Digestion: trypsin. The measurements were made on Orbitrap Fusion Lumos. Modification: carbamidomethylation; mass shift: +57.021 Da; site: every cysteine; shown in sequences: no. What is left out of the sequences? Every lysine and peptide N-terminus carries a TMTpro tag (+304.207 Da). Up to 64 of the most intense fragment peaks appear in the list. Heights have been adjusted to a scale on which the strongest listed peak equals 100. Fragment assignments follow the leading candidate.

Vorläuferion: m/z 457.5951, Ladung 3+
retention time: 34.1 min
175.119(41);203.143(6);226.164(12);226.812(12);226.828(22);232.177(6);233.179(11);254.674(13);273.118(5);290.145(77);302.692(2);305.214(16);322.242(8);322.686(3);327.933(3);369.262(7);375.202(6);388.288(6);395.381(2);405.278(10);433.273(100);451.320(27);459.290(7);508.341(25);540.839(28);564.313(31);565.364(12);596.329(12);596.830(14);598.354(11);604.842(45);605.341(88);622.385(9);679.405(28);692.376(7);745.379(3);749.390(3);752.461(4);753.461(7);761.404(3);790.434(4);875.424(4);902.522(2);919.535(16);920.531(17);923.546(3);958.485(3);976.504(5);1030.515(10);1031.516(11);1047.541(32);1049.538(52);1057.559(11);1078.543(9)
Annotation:
y1 +K	451.320
y1^2	226.164
y2 +G	508.341
y2^2	254.674
y3 +G	565.364
y4 +G	622.385
y5 +G	679.405
b1 +Q	433.273
b2 +M	564.313
b3 +Q	692.376
b4 +G	749.390
y6-NH3	790.434
a1	405.278
cleaved tag	305.214
Best hit: QMQGGGGK
Match probability: 99%
PTMs: only the fixed ones; Elemental formula: C45[13C]14H101N13[15N]4O17S; Mass error: +0.1 ppm; Cleavages seen: 7 of 7; Residues the ladder does not order: none